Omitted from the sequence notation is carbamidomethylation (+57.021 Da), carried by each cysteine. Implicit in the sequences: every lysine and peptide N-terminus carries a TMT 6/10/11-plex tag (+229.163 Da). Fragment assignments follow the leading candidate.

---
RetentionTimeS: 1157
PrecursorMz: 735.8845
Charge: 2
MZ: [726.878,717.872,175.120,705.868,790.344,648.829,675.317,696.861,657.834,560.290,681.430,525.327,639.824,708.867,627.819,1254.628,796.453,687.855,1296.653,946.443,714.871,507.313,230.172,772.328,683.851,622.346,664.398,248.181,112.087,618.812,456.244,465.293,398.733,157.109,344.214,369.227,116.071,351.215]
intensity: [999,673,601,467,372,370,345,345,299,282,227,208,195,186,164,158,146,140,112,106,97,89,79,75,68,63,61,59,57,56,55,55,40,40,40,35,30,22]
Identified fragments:
175.120	y1
525.327	y4
681.430	y5
796.453	y6
398.733	y6++
456.244	y7++
344.214	b1
560.290	b3
675.317	b4
790.344	b5
946.443	b6
1296.653	b9
648.829	b9++
157.109	y1-H2O
507.313	y4-H2O
664.398	y5-NH3
772.328	b5-H2O
639.824	b9-H2O++
726.878	prec-H2O++
351.215	internal RPP
112.087	imm. R-NH3
230.172	tag ion
Call: NTDDDRPPRR (firm, 99%)
Chemical formula: C56[13C]4H100N21[15N]O21
Precursor mass error: +0.4 ppm
Backbone bonds with an ion: 6 of 9
Organism: Homo sapiens
Precursor neutral mass: 1469.754 Da
Residues whose order the peaks leave open: T2-D3, P7-R9

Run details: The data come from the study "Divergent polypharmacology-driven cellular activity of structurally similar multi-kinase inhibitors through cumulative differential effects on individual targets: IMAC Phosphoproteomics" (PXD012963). Species: Homo sapiens. Conditions of this sample: strain: NCI-H1155; material: cells; health: lung cancer cell line; dose: 1 µM; time: 3 h; extract: IMAC phosphopeptide enrichment; tmt channels: DMSO vehicle, foretinib, cabozantinib (duplicates each). The proteins underwent trypsin digestion. Instrument for these spectra: Q Exactive.